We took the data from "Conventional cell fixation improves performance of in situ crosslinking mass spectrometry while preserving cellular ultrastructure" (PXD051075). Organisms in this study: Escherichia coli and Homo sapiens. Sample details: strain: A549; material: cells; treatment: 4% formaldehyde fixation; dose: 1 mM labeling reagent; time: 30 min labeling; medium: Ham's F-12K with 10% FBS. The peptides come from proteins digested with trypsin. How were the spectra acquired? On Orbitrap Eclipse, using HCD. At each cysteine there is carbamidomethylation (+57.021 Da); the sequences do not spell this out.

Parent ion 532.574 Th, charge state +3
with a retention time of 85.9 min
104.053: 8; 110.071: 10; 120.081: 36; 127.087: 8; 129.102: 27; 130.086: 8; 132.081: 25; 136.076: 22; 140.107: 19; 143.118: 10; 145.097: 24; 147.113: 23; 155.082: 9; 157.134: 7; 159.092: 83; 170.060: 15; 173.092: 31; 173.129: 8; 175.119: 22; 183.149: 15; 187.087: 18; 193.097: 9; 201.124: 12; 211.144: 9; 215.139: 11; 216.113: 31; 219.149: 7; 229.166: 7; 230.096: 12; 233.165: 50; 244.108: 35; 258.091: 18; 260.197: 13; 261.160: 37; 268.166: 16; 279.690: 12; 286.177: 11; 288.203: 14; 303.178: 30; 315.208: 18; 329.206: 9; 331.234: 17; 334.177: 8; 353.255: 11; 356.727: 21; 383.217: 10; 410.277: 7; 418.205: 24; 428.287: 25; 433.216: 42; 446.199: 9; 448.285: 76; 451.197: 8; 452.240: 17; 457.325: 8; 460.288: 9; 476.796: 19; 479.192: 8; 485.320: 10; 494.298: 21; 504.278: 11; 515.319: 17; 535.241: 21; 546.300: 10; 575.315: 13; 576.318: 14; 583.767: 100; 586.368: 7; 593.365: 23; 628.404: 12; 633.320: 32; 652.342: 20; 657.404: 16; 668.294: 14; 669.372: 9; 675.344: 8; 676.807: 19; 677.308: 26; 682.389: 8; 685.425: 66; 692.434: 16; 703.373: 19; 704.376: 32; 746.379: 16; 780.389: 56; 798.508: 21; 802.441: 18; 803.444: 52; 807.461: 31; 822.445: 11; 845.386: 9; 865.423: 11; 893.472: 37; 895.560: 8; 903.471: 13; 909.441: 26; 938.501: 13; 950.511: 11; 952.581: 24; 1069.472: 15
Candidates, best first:
- GWWPCYAEKDGAR	99%
Mods: only the fixed ones
Formula: C72H98N20O20S
Explained intensity: 25%
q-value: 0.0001
Measured neutral mass: 1594.700 Da
Residues whose order the peaks leave open: G1-W2, G11-A12
Annotated peaks: y1+ +R 175.12; y3+ +GA 303.18; y4+ +D 418.21; y5+ +K 546.30; y6+ +E 675.34; y7+ +A 746.38; y8+ +Y 909.44; y9+ +C 1069.47; y9++ 535.24; y10++ +P 583.77; y11++ +W 676.81; b2+ +GW 244.11; y11-NH3++ 668.29; a2+ 216.11; Y immonium 136.08; W immonium 159.09; y11++ M+1 677.31
Probable co-eluting peptide: RKTVTAMDVVYALK, charge 3, m/z 532.30; its peaks: y1+ 147.11; y2+ 260.20; y3+ 331.23; b4+ 485.32; y4+ 494.30; b5+ 586.37; y5+ 593.37; b6+ 657.40; y6+ 692.43; y7+ 807.46; b8+ 903.47; y8+ 938.50